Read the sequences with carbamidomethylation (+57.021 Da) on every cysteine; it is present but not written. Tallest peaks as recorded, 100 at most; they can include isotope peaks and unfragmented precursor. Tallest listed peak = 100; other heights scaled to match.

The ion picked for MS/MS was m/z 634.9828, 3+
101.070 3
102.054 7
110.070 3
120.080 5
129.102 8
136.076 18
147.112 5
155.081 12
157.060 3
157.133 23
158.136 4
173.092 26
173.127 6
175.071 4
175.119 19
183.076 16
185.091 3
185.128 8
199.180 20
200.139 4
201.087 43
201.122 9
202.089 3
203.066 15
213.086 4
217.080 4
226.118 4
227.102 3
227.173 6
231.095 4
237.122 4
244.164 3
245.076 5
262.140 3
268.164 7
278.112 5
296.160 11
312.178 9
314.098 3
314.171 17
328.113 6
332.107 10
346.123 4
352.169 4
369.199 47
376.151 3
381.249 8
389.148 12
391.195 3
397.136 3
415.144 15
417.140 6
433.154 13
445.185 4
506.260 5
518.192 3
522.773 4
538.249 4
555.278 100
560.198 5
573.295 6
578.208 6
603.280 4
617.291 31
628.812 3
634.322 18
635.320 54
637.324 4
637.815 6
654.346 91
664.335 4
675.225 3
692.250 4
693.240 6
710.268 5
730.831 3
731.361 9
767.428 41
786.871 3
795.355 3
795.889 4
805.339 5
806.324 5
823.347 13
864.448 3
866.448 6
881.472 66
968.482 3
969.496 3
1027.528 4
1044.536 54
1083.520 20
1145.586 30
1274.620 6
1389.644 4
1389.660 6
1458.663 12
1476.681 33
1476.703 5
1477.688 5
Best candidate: EALISDETYNIVWGHR, probability 99%
Mods: none
Chemical formula: C85H127N23O27
Monoisotopic mass: 1901.9272 Da
Backbone bonds with an ion: 14 of 15
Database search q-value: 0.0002
Measured neutral mass: 1901.927 Da
Fragment matches:
102.054,a1
110.070,H immonium
136.076,Y immonium
157.133,internal AL-28
158.136,internal AL-28 iso1
173.092,a2
173.127,internal IS-28
175.071,internal SD-28
175.119,y1
183.076,b2-18
185.128,internal AL
199.180,internal LI-28
201.087,b2
201.122,internal IS
202.089,b2 iso1
203.066,internal SD
213.086,internal ET-18
217.080,internal DE-28
227.173,internal LI
231.095,internal ET
245.076,internal DE
278.112,internal YN
296.160,b3-18
312.178,y2
314.098,internal SDE-18
314.171,b3
328.113,internal DET-18
332.107,internal SDE
346.123,internal DET
352.169,y3-17
369.199,y3
391.195,internal YNI
433.154,internal SDET
522.773,y8^2
538.249,y4-17
555.278,y4
573.295,y9^2
628.812,y10-18^2
637.324,y5-17
637.815,y10^2
654.346,y5
767.428,y6
786.871,y13-17^2
864.448,y7-17
881.472,y7
1044.536,y8
1145.586,y9
1274.620,y10
1389.660,y11
1458.663,y12-18
1476.681,y12
1477.688,y12 iso1

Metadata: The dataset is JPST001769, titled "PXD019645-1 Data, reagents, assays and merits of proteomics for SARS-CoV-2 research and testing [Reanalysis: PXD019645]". The protein sample was treated with trypsin for digestion. What were the spectra measured on? Orbitrap Fusion Lumos.